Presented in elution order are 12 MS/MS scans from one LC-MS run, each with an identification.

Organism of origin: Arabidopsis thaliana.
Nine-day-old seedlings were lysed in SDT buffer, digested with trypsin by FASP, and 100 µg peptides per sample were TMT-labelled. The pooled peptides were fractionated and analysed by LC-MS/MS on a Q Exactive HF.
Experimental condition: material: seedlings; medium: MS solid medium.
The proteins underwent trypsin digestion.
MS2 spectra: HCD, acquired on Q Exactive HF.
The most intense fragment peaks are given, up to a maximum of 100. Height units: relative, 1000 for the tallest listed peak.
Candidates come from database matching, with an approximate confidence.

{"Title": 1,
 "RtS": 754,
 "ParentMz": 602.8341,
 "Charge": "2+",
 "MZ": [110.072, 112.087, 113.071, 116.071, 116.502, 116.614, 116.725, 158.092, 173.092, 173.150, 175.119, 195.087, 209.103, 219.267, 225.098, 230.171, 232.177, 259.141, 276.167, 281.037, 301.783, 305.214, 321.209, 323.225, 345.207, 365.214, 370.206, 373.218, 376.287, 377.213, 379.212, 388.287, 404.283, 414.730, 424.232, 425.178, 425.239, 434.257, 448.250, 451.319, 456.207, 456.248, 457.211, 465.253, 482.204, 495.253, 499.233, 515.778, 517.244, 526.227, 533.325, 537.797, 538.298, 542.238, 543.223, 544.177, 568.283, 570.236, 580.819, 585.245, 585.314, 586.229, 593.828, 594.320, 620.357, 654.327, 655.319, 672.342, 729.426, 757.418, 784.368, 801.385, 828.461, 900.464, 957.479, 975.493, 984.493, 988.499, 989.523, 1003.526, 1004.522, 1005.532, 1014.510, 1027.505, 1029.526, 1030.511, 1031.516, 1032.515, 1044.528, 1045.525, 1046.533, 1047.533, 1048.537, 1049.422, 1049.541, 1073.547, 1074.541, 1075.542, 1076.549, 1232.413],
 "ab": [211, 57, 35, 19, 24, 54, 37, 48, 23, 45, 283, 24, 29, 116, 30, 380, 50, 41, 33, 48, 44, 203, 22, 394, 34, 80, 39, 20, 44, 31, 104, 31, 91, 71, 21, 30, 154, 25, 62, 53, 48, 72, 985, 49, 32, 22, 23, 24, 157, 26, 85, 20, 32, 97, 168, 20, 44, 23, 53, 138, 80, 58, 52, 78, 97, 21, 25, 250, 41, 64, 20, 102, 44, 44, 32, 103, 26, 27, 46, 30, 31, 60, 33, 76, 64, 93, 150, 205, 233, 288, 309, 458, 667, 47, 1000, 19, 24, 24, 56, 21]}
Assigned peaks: 110.072 is immonium H, 112.087 is immonium R-NH3, 158.092 is y1-NH3+, 175.119 is y1+, 259.141 is y2-NH3+, 276.167 is y2+, 305.214 is whole tag, 370.206 is b4-H2O++, 376.287 is a1+, 377.213 is y3+, 379.212 is b4++, 404.283 is b1+, 414.730 is b5++, 425.178 is internal ESHA, 448.250 is y4+, 456.248 is b6-H2O++, 465.253 is b6++, 515.778 is b7++, 533.325 is b2+, 568.283 is y5-NH3+, 585.314 is y5+, 593.828 is precursor-H2O++, 594.320 is precursor-NH3++, 620.357 is b3+, 654.327 is y6-H2O+, 655.319 is y6-NH3+, 672.342 is y6+, 729.426 is a4+, 757.418 is b4+, 801.385 is y7+, 828.461 is b5+
Leading candidate: (+304.21)-VESHATTR
Probability: 99%

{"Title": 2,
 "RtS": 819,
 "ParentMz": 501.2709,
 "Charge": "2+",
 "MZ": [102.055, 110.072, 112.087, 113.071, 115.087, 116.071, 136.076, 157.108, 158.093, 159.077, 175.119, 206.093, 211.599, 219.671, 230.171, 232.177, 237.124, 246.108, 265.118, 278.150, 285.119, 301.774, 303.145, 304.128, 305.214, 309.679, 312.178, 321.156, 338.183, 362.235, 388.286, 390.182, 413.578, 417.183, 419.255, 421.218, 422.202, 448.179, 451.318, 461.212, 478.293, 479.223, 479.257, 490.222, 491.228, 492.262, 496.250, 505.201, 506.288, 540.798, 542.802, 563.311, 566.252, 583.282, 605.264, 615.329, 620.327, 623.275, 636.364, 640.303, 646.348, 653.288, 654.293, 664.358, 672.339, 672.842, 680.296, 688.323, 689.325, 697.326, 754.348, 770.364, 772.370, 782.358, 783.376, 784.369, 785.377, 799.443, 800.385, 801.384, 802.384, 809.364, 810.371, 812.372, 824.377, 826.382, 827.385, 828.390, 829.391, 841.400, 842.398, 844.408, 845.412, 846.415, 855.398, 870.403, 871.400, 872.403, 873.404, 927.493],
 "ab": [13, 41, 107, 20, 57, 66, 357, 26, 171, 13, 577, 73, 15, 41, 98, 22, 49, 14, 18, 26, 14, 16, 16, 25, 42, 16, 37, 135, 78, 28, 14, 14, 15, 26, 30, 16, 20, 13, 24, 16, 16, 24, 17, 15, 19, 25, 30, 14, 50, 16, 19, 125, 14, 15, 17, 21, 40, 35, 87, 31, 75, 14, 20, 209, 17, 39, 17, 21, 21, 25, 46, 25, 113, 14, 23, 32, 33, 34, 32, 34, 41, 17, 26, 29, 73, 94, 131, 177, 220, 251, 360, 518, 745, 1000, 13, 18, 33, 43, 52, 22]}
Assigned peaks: 112.087 is immonium R-NH3, 136.076 is immonium Y, 157.108 is y1-H2O+, 158.093 is y1-NH3+, 175.119 is y1+, 246.108 is internal SGT, 305.214 is whole tag, 321.156 is y2-NH3+, 338.183 is y2+, 362.235 is b1+, 419.255 is b2+, 421.218 is y3-H2O+, 422.202 is y3-NH3+, 478.293 is a3+, 479.223 is y4-NH3+, 492.262 is precursor-H2O++, 496.250 is y4+, 506.288 is b3+, 563.311 is b4+, 566.252 is y5-NH3+, 583.282 is y5+, 623.275 is y6-NH3+, 636.364 is a5+, 640.303 is y6+, 646.348 is b5-H2O+, 664.358 is b5+
Leading candidate: (+304.21)-GGSGTYR
Probability: 99%

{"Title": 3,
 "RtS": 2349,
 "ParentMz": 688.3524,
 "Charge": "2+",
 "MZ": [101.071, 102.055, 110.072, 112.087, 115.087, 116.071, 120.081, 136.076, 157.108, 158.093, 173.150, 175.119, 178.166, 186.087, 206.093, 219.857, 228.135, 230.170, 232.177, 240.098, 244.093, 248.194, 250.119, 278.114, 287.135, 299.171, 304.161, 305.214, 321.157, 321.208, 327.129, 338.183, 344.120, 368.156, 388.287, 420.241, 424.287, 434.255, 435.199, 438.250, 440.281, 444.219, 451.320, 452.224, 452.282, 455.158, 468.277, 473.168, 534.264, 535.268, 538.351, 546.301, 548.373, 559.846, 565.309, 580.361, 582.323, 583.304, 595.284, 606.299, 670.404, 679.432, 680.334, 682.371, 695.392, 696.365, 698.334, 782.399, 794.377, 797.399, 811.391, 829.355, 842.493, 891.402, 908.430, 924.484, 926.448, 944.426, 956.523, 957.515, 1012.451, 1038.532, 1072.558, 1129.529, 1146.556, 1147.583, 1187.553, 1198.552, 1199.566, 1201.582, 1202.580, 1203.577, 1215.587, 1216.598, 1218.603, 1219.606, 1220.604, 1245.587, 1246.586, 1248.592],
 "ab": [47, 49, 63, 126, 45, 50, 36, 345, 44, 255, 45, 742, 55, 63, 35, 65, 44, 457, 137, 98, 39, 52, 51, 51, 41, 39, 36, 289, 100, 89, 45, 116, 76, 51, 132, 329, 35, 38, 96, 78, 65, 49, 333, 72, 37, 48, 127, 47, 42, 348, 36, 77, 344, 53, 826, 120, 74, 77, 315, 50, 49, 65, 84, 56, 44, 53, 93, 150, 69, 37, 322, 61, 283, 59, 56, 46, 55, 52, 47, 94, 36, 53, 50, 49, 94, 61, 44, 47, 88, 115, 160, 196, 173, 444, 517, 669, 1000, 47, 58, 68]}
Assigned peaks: 112.087 is immonium R-NH3, 136.076 is immonium Y, 157.108 is y1-H2O+, 158.093 is y1-NH3+, 175.119 is y1+, 305.214 is whole tag, 321.157 is y2-NH3+, 338.183 is y2+, 344.120 is internal NND, 435.199 is y3-NH3+, 440.281 is a1+, 452.224 is y3+, 468.277 is b1+, 565.309 is y4+, 582.323 is b2+, 680.334 is y5+, 696.365 is b3+, 794.377 is y6+, 811.391 is b4+, 891.402 is y7-NH3+, 908.430 is y7+, 924.484 is b5+, 1038.532 is b6+, 1201.582 is b7+, 1202.580 is b7+ 13C, 1203.577 is b7+ 13C2
Leading candidate: (+304.21)-YNNDLNYR
Probability: 99%

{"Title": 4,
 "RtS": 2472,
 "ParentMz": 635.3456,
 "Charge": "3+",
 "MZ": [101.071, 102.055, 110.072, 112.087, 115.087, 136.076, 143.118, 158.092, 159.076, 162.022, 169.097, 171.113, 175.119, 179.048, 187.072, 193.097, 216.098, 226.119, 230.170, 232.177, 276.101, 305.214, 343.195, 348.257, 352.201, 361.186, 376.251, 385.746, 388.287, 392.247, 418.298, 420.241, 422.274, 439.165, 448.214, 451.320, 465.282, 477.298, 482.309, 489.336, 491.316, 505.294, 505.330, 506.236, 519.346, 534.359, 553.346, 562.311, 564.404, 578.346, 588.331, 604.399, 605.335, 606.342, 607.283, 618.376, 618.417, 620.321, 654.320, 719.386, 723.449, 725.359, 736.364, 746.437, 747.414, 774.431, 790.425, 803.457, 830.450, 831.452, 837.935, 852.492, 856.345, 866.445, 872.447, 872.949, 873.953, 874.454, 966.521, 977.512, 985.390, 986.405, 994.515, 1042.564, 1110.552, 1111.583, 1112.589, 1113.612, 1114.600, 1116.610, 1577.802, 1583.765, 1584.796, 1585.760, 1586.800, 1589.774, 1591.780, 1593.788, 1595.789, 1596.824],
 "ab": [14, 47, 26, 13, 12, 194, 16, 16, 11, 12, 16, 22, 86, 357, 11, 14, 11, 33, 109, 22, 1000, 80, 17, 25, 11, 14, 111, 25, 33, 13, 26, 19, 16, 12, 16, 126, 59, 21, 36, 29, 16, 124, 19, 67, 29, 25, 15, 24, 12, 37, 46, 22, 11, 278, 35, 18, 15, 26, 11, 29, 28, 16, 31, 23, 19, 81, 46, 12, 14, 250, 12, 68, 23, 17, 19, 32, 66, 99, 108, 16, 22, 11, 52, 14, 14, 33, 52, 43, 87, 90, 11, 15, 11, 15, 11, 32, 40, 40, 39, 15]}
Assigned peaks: 102.055 is immonium E, 112.087 is immonium R-NH3, 136.076 is immonium Y, 305.214 is whole tag, 348.257 is a1+, 376.251 is b1+, 385.746 is y3++, 451.320 is y1+, 489.336 is b2+, 618.376 is b3+, 747.414 is b4+
Leading candidate: (+304.21)-AIEEEEEYRK(+304.21)
Probability: 90%

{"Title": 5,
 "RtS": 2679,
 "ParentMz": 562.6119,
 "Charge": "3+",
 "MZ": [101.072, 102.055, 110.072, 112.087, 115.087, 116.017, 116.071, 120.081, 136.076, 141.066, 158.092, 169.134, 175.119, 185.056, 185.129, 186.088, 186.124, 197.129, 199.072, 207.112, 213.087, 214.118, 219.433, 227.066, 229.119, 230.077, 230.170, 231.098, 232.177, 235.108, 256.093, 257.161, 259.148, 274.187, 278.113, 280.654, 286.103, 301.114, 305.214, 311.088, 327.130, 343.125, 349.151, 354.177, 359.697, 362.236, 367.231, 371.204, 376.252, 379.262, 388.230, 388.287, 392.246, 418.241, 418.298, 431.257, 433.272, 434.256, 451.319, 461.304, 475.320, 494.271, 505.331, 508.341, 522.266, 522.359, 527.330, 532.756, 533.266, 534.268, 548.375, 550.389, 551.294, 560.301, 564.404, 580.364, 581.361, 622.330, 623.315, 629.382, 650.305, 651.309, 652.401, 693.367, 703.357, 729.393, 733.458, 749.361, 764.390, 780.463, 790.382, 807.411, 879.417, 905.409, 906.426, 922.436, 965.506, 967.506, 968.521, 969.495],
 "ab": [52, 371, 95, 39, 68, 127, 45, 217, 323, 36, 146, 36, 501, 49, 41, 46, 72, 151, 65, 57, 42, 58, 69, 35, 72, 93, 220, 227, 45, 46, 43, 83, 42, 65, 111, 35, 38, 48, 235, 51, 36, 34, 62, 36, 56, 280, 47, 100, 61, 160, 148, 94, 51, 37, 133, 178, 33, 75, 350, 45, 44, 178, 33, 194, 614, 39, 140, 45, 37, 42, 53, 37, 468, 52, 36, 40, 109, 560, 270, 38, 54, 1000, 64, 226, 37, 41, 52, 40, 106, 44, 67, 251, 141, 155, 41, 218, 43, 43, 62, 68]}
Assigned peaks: 102.055 is immonium E, 112.087 is immonium R-NH3, 136.076 is immonium Y, 158.092 is y1-NH3+, 175.119 is y1+, 186.088 is internal NA, 186.124 is internal NV-CO, 207.112 is internal AY-CO, 214.118 is internal NV, 229.119 is internal LD, 230.077 is internal DN, 235.108 is internal AY, 257.161 is y2-NH3+, 274.187 is y2+, 278.113 is internal YN, 301.114 is internal DNA, 305.214 is whole tag, 349.151 is internal AYN, 362.236 is b1+, 371.204 is y3-NH3+, 388.230 is y3+, 494.271 is a2+, 522.266 is b2+, 534.268 is y4-NH3+, 551.294 is y4+, 622.330 is y5+, 623.315 is a3+, 651.309 is b3+, 693.367 is y6+, 764.390 is b4+, 790.382 is y7-NH3+, 807.411 is y7+, 879.417 is b5+, 905.409 is y8-NH3+, 922.436 is y8+
Leading candidate: (+304.21)-GC(+57.02)ELDNAAYNVR
Probability: 99%

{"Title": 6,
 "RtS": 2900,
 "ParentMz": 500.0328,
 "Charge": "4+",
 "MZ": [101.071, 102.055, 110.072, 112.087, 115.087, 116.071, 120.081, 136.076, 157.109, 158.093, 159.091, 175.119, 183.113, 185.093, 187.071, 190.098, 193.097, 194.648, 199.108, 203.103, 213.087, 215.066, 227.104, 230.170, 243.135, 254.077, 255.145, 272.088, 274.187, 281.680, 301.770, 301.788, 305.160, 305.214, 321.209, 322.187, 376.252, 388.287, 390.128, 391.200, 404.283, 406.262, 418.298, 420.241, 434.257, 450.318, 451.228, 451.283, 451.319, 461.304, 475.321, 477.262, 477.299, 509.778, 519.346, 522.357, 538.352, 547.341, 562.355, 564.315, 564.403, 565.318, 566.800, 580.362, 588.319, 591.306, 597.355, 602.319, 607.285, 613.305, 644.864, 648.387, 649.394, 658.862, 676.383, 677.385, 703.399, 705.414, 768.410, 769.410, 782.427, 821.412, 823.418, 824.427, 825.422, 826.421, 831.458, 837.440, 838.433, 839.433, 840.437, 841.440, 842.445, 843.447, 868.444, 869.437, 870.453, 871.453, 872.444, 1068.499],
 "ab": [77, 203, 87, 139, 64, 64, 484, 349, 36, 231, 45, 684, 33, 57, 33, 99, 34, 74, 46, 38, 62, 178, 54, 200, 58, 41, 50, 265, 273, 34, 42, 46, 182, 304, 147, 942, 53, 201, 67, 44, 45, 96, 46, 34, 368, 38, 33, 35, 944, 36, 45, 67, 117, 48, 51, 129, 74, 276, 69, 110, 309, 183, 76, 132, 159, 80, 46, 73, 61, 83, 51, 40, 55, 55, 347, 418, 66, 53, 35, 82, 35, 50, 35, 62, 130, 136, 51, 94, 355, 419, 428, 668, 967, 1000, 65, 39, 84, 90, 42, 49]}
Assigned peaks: 102.055 is immonium E, 112.087 is immonium R-NH3, 281.680 is y2-H2O++, 305.214 is whole tag, 406.262 is a1+, 434.257 is b1+, 451.319 is y1+, 509.778 is b6++, 519.346 is a2+, 547.341 is b2+, 562.355 is y2-H2O+, 566.800 is b7++, 580.362 is y2+, 602.319 is b8++, 658.862 is b9++
Leading candidate: (+304.21)-ELAEDRNALTEK(+304.21)
Probability: 90%

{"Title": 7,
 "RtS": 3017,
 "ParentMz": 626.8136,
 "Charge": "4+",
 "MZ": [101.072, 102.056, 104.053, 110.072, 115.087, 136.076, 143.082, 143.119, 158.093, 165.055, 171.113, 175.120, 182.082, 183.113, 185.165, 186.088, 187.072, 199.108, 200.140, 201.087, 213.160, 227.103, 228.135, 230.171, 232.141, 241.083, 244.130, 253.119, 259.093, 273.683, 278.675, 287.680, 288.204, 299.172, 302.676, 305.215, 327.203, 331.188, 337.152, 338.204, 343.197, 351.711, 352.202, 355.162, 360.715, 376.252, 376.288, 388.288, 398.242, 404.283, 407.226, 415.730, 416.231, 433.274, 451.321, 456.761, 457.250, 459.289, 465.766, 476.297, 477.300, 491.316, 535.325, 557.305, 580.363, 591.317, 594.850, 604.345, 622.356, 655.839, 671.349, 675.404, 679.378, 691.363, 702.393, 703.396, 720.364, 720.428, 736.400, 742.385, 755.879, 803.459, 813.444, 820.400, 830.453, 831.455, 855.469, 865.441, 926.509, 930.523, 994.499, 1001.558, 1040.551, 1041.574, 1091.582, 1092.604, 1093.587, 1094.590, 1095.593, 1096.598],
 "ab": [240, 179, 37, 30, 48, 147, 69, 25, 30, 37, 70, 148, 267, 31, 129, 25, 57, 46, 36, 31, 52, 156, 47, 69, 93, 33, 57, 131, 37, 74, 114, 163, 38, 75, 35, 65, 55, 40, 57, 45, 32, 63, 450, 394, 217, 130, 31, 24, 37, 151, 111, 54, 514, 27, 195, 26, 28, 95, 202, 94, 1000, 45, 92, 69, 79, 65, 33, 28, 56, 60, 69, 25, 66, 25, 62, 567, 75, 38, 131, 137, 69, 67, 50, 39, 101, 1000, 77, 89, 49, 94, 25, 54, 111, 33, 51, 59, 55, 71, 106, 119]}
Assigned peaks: 102.056 is immonium E, 104.053 is immonium M, 305.215 is whole tag, 376.288 is a1+, 404.283 is b1+, 451.321 is y1+, 535.325 is b2+, 580.363 is y2+, 591.317 is y7++, 604.345 is b3-H2O+, 622.356 is b3+, 655.839 is y8++, 679.378 is b4+, 720.364 is y9++, 736.400 is b5+, 755.879 is y10++, 820.400 is y11++, 865.441 is b6+
Leading candidate: (+304.21)-VMSGGEEAEEMRENAEK(+304.21)
Probability: 90%

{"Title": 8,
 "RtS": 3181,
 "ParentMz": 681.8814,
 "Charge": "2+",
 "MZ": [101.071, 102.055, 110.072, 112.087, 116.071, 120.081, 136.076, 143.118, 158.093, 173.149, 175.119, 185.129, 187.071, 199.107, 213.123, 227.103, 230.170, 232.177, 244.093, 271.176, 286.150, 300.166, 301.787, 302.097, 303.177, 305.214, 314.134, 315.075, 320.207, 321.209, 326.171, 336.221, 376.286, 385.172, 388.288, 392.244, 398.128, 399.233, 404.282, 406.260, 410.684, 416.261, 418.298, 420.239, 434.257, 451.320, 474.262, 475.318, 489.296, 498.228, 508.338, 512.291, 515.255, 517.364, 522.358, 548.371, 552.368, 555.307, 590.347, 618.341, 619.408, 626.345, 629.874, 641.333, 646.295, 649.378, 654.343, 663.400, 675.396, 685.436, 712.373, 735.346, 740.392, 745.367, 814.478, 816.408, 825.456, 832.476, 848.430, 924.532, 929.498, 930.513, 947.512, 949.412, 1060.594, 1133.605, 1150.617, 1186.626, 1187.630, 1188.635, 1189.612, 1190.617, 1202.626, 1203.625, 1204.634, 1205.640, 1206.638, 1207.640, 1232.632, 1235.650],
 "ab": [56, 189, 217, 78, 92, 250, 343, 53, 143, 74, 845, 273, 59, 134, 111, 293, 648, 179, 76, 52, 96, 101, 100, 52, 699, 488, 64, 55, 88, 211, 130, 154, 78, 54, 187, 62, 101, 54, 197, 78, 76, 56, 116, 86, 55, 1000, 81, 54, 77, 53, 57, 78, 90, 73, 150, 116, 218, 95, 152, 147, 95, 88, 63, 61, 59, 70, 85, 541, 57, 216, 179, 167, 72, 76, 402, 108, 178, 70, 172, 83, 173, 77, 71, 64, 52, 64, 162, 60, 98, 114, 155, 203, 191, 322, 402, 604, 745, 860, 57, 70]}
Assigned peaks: 102.055 is immonium E, 112.087 is immonium R-NH3, 158.093 is y1-NH3+, 175.119 is y1+, 271.176 is y2-NH3+, 305.214 is whole tag, 399.233 is y4-NH3+, 406.260 is a1+, 416.261 is y4+, 434.257 is b1+, 685.436 is y7+, 735.346 is b4+, 814.478 is y8+, 848.430 is b5+, 929.498 is y9+, 1188.635 is b9+
Leading candidate: (+304.21)-EDEGLVAGIR
Probability: 90%

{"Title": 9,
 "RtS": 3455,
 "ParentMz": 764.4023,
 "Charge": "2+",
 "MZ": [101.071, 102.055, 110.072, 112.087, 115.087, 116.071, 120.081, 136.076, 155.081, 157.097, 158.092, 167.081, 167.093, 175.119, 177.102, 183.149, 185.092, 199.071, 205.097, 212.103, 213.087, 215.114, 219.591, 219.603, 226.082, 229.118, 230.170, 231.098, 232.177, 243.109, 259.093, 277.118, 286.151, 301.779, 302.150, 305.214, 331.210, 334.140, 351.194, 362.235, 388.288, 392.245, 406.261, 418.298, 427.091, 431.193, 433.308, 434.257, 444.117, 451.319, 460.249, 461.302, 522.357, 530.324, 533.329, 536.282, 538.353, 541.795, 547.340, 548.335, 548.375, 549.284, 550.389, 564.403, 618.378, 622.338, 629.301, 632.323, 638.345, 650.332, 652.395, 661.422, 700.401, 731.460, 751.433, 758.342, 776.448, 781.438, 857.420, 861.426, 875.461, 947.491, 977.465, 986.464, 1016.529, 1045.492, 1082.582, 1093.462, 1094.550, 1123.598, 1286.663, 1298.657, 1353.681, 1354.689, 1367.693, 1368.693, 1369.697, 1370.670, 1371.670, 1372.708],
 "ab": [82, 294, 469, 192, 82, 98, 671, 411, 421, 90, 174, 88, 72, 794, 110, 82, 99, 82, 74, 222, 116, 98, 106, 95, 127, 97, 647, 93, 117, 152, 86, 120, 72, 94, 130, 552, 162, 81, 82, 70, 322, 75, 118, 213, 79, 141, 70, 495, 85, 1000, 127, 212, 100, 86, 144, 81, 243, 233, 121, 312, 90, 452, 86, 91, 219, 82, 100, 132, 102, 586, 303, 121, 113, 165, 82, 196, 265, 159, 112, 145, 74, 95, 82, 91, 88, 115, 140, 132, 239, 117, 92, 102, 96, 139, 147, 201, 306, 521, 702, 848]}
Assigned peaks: 102.055 is immonium E, 112.087 is immonium R-NH3, 120.081 is immonium F, 158.092 is y1-NH3+, 175.119 is y1+, 215.114 is y2-NH3+, 305.214 is whole tag, 331.210 is y3+, 406.261 is a1+, 434.257 is b1+, 460.249 is y4+, 638.345 is b3+, 751.433 is b4+, 947.491 is y9+, 1094.550 is y10+, 1353.681 is b10+, 1354.689 is b10+ 13C
Leading candidate: (+304.21)-EFGLSTEEVGR
Probability: 99%

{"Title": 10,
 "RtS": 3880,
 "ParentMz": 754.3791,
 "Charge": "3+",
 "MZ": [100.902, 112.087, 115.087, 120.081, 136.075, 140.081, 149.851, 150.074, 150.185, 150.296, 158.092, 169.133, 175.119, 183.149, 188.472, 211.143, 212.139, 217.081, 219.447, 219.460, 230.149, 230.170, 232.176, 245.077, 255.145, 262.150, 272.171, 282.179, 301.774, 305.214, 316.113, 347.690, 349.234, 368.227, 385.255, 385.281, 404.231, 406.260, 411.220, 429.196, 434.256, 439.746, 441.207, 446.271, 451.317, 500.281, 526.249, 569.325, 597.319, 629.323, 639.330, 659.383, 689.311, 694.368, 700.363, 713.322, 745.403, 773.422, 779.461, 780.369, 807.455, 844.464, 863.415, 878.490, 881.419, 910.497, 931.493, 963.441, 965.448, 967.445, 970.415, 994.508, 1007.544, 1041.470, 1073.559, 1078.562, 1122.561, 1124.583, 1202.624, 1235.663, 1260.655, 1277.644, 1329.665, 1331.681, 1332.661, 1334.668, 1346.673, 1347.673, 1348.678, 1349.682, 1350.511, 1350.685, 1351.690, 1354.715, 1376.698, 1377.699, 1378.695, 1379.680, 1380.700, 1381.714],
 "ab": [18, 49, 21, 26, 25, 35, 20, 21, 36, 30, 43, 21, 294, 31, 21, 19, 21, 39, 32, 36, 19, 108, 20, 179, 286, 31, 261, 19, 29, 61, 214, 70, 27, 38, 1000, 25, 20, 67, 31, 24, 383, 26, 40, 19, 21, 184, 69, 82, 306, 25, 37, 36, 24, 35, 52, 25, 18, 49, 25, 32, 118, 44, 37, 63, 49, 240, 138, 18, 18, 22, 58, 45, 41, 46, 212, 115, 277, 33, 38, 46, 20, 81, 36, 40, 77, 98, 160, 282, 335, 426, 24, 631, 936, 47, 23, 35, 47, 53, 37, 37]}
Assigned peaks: 112.087 is immonium R-NH3, 136.075 is immonium Y, 158.092 is y1-NH3+, 175.119 is y1+, 262.150 is y2+, 305.214 is whole tag, 713.322 is y7+, 780.369 is b5+, 863.415 is y17++, 881.419 is b6+, 970.415 is y10+, 994.508 is b7+, 1041.470 is y11+, 1380.700 is y14+, 1381.714 is y14+ 13C
Leading candidate: (+304.21)-SSGEDTIILAGAEYGSGSSR
Probability: 90%
Probable second peptide in the scan: (+304.21)-EYPIAEDLPR [z=2] - 272.171 is y2+, 385.255 is y3+, 500.281 is y4+, 597.319 is b2+, 629.323 is y5+, 694.368 is b3+, 700.363 is y6+, 807.455 is b4+, 878.490 is b5+, 910.497 is y8+, 1073.559 is y9+, 1122.561 is b7+

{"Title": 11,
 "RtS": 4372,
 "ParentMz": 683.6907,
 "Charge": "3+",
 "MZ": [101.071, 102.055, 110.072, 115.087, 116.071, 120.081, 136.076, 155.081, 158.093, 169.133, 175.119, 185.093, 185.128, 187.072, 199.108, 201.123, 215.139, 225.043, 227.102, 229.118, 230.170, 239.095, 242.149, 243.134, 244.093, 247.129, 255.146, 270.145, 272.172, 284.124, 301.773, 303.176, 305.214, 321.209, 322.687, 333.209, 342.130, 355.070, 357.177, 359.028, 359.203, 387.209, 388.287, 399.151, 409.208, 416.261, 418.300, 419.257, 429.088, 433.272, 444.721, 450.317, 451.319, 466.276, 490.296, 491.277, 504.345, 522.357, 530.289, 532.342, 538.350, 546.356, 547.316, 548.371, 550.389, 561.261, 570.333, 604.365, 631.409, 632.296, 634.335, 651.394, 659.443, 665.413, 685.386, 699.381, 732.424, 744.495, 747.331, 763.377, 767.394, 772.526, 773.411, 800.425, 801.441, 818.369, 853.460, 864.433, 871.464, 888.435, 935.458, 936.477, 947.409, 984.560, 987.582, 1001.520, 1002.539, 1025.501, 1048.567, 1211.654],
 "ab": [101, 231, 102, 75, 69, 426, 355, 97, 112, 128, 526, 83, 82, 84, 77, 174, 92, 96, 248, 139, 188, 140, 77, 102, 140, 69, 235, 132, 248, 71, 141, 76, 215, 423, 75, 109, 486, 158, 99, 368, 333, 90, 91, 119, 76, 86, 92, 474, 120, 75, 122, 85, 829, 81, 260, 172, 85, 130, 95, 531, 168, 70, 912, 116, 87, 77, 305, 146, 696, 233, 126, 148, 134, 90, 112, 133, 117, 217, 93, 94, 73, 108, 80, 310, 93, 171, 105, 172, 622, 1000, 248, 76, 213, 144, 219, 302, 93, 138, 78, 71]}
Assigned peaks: 101.071 is immonium Q, 102.055 is immonium E, 158.093 is y1-NH3+, 175.119 is y1+, 284.124 is internal GPE, 303.176 is y2+, 305.214 is whole tag, 342.130 is internal PED, 399.151 is internal GPED, 416.261 is y3+, 419.257 is b1+, 490.296 is b2+, 530.289 is b3-NH3+, 547.316 is b3+, 570.333 is y5-CH4SO+, 634.335 is y5+, 699.381 is y6-CH4SO+, 763.377 is y6+, 773.411 is b5+, 800.425 is y7-CH4SO+, 864.433 is y7+, 871.464 is y8-CH4SO+, 888.435 is b6+, 935.458 is y8+, 1001.520 is b7+
Leading candidate: (+304.21)-NAGPEDLIATEAM(+15.99)LQR
Probability: 99%
Probable second peptide in the scan: (+304.21)-NLVLAGDIEADASDSPR [z=3] - 272.172 is y2+, 359.203 is y3+, 532.342 is b2+, 561.261 is y5+, 631.409 is b3+, 632.296 is y6+, 744.495 is b4+, 747.331 is y7+, 818.369 is y8+, 947.409 is y9+, 987.582 is b7+

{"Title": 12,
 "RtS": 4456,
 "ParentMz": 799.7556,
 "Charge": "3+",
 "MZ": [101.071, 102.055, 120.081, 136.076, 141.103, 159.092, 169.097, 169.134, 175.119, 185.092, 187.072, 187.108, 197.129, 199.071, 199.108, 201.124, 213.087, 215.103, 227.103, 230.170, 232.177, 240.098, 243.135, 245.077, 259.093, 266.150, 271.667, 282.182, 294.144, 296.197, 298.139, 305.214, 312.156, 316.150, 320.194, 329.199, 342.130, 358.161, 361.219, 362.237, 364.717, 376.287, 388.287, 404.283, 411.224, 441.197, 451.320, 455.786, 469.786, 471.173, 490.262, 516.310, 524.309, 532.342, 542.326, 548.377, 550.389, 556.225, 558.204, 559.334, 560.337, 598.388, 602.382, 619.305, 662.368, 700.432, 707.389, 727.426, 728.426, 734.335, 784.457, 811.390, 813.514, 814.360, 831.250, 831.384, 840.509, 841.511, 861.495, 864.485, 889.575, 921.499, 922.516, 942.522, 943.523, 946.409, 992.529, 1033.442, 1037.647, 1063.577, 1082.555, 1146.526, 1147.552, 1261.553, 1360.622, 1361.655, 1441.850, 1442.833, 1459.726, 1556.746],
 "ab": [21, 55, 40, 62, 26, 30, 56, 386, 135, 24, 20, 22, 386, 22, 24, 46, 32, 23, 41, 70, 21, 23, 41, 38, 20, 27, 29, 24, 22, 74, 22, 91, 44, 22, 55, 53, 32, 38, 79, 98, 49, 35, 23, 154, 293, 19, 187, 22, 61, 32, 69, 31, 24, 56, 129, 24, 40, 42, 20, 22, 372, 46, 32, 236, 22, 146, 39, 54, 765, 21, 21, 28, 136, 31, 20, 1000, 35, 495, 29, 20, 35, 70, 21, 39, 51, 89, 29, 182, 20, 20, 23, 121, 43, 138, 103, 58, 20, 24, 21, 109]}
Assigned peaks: 102.055 is immonium E, 141.103 is internal PA-CO, 169.097 is internal PA, 169.134 is internal PV-CO, 175.119 is y1+, 185.092 is internal DP-CO, 187.108 is internal SV, 197.129 is internal PV, 199.108 is internal PT, 201.124 is internal LS, 213.087 is internal DP, 215.103 is internal VD, 245.077 is internal DE, 259.093 is internal EE, 282.182 is internal PAI, 296.197 is internal PVV, 298.139 is internal DLS-H2O, 305.214 is whole tag, 316.150 is internal DLS, 342.130 is internal PDE, 361.219 is y3+, 362.237 is b1+, 411.224 is internal PVVD, 471.173 is internal PDEE, 490.262 is y4+, 524.309 is internal PVVDL, 532.342 is a3+, 542.326 is b3-H2O+, 558.204 is internal PDEES, 560.337 is b3+, 619.305 is y5+, 700.432 is a5+, 728.426 is b5+, 734.335 is y6+, 813.514 is a6+, 814.360 is y7-NH3+, 831.384 is y7+, 841.511 is b6+, 946.409 is y8+, 1033.442 is y9+, 1146.526 is y10+, 1261.553 is y11+, 1360.622 is y12+, 1556.746 is y14+
Leading candidate: (+304.21)-GPTPAIPVVDLSDPDEESVR
Probability: 99%